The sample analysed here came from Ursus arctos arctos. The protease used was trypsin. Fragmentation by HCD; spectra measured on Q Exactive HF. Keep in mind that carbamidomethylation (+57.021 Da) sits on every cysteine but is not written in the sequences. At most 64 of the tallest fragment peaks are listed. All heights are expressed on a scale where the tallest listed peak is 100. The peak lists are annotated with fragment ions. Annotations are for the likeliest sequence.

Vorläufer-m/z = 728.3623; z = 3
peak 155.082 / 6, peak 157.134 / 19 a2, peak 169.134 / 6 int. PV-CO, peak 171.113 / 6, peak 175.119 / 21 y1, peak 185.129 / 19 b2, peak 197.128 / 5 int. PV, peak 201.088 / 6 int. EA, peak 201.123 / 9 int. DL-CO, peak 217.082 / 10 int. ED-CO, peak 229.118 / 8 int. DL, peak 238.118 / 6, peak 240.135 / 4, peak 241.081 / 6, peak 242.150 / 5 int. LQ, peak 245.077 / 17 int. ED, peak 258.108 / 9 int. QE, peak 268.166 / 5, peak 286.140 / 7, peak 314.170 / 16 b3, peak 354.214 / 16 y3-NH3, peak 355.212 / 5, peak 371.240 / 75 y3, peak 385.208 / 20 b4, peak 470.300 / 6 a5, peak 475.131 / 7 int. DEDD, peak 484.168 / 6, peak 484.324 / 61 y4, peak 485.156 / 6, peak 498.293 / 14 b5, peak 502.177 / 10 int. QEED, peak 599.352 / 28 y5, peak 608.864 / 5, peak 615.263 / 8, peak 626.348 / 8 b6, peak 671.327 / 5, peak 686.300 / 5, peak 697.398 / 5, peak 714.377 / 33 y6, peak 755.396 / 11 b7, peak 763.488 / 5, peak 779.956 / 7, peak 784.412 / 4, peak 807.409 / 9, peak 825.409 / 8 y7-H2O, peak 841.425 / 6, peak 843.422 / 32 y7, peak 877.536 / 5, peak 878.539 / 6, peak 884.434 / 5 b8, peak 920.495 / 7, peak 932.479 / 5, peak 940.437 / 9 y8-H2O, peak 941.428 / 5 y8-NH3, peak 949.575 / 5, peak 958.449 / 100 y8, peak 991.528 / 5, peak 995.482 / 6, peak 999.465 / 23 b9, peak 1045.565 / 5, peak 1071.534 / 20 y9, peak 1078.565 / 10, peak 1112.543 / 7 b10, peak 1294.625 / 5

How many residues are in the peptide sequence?
It contains 19 residues.

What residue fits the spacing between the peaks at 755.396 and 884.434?
The residue mass of glutamate (E) is 129.043, which matches the gap of 129.038.

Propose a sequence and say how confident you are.
ALEALQEEDLIDEDDIPVR (very strong, 99%)

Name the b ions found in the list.
b2, b3, b4, b5, b6, b7, b8, b9 and b10.